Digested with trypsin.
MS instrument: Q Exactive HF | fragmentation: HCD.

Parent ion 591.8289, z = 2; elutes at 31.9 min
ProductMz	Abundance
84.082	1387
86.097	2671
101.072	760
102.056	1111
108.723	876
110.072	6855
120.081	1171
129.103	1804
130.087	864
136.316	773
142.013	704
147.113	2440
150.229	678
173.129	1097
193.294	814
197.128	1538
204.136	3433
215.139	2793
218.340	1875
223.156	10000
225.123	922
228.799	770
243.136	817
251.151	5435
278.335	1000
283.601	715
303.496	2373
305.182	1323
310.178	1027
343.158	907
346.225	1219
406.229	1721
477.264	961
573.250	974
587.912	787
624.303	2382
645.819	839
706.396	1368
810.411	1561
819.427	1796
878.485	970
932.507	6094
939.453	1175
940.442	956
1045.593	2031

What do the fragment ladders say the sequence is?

The precursor at m/z 591.8289, charge 2+, has a neutral mass of 1181.643 Da.

We read the y series from the C-terminus, starting from water plus a proton (19.018):
y1 147.113: +128.095 = K
y2 204.136: +57.023 = G
y3 305.182: +101.046 = T
y4 406.229: +101.047 = T
y5 477.264: +71.035 = A
y? 819.427: +342.163 = maybe R + W; order not shown
y? 932.507: +113.080 = L/I
y? 1045.593: +113.086 = L/I
Beyond the last y ion, up to the whole peptide (MH+): 137.06 = H

Start at 1.007 (a proton) and follow the b series from the N-terminus:
b2 251.151: +250.144 = maybe H + L/I; order not shown
b? 706.396: +455.245 = a gap, not read here
b? 878.485: +172.089 = maybe A + T; order not shown
Between the last b ion and the whole peptide (MH+ - H2O): 286.15 = a gap, not read here

That gives HLL{342.163}ATTGK; these steps do not settle the rest. Leu and Ile weigh the same, so both are written L.

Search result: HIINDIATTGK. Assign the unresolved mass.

The gap of 342.163 is NDI, calculated 342.154.
Peptide mass: 1181.640 Da (calculated).

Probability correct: 99%
Peak labels: 84.082: immonium K-NH3, 86.097: immonium L/I, 110.072: immonium H, 129.103: y1-H2O, 130.087: y1-NH3, 147.113: y1, 204.136: y2, 223.156: a2, 251.151: b2, 305.182: y3, 346.225: b3-H2O, 406.229: y4, 477.264: y5, 706.396: b6, 819.427: y8, 878.485: b8, 932.507: y9, 1045.593: y10